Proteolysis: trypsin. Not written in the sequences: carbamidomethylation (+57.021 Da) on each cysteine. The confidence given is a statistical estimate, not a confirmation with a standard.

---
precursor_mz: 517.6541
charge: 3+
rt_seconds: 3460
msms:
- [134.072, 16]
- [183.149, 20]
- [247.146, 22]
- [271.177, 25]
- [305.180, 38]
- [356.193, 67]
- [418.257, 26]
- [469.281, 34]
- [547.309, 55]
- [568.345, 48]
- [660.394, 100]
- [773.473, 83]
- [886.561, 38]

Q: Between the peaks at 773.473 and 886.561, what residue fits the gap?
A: The gap amounts to 113.088; the matching residue is leucine or isoleucine (L/I) at residue mass 113.084.

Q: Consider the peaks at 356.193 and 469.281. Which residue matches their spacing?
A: The difference is 113.088, which corresponds to leucine or isoleucine (L/I), residue mass 113.084.

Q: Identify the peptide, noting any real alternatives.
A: LNQLVPILLEISAK - almost certain, 99%

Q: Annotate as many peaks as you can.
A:
  305.180 y3
  547.309 y5
  660.394 y6
  773.473 y7
  886.561 y8
  356.193 b3
  469.281 b4
  568.345 b5

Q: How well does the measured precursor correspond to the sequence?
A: The m/z calculates to 517.6554, so the error is -2.5 ppm.